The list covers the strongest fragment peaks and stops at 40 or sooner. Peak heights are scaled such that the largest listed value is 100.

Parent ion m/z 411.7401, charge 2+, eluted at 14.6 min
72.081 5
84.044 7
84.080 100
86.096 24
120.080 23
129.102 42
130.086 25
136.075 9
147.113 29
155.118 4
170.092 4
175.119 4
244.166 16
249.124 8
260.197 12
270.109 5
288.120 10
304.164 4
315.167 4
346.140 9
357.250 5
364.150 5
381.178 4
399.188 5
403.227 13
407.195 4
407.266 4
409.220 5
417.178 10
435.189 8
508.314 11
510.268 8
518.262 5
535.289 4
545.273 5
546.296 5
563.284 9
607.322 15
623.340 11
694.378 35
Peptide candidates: {"KADTFIK": "99%"}
PTMs: none; Formula: C38H63N9O11; Matched intensity: 78%; Bonds covered: 6 of 6; From protein: 2-oxoglutarate/malate translocase OMT (OMT, A0A125YNC4); Residues: 20-26; Order not shown by the fragments: none
Peak labels: imm(K-17) 84.080, y1-18 129.102, y6 694.378, y1 147.113, y1-17 130.086, imm(L/I) 86.096, imm(F) 120.080, prec-17(2+) 403.227, y2 260.197, y4 508.314, y5 623.340, int ADT 288.120, b5 563.284, int DTF-18 346.140, int TF 249.124, int ADTF 435.189, b5-18 545.273, int DTF 364.150, b4-17 399.188, int ADT-18 270.109, y3 407.266, b3 315.167, a5 535.289

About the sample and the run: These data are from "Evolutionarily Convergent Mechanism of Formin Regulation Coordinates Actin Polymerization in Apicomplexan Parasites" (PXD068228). Organism: Toxoplasma gondii ME49. Sample conditions: strain: ME49; extract: in-gel tryptic digest. Proteins were cut into peptides with trypsin. The instrument in this experiment was Orbitrap Eclipse.